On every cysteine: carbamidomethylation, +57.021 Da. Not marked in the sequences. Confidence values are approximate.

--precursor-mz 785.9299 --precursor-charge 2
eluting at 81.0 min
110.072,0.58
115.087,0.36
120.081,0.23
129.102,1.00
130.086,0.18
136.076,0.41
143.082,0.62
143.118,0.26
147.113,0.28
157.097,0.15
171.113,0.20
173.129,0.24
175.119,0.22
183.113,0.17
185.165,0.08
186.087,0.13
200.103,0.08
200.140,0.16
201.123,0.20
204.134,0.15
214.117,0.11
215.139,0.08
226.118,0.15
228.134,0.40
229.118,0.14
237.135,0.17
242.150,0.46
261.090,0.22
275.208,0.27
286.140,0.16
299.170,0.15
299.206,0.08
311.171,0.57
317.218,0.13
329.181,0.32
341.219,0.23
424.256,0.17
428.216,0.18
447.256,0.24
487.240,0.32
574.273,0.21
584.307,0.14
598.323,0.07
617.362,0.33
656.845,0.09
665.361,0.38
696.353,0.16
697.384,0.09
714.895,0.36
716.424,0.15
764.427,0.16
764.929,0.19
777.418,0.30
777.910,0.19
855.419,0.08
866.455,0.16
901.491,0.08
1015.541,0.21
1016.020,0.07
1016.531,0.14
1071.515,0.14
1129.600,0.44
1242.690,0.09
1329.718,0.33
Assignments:
m/z 147.113: y1+ +K
m/z 275.208: y2+ +K
m/z 447.256: y4+ +GD
m/z 617.362: y6+ +GL
m/z 716.424: y7+ +V
m/z 1129.600: y11+
m/z 1242.690: y12+ +L
m/z 1329.718: y13+ +S
m/z 665.361: y13++
m/z 714.895: y14++ +V
m/z 143.082: b1+ +[+43.0058]-V
m/z 242.150: b2+ +V
m/z 329.181: b3+ +S
m/z 129.102: y1-H2O+
m/z 130.086: y1-NH3+
m/z 656.845: y13-NH3++
m/z 311.171: b3-H2O+
m/z 424.256: b4-H2O+
m/z 115.087: a1+
m/z 777.418: precursor-NH3++
m/z 143.118: int(AV-CO)
m/z 157.097: int(VG)
m/z 171.113: int(AV)
m/z 173.129: int(SL-CO)
m/z 183.113: int(SL-H2O)
m/z 186.087: int(NA)
m/z 200.140: int(LN-CO)
m/z 201.123: int(SL)
m/z 228.134: int(LN)
m/z 286.140: int(LGD)
m/z 341.219: int(AVGL)
Best hit: [+43.0058]-VVSLNNNAVGLGDKK
Conf.: 0.90
Modifications: carbamylation on the N-terminus
Monoisotopic mass: 1569.8475 Da
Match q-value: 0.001
Protein match: MACPF domain-containing protein (NEMVEDRAFT_v1g204809, A7S0A0)
Protein positions: 743-757
Species: Nematostella vectensis
Observed mass: 1569.845 Da
Order not shown by the fragments: N5-A8, G10-L11, G12-D13

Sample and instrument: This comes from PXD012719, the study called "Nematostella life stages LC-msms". Sample: Nematostella vectensis. Proteins were digested with trypsin. These are HCD spectra acquired on Q Exactive.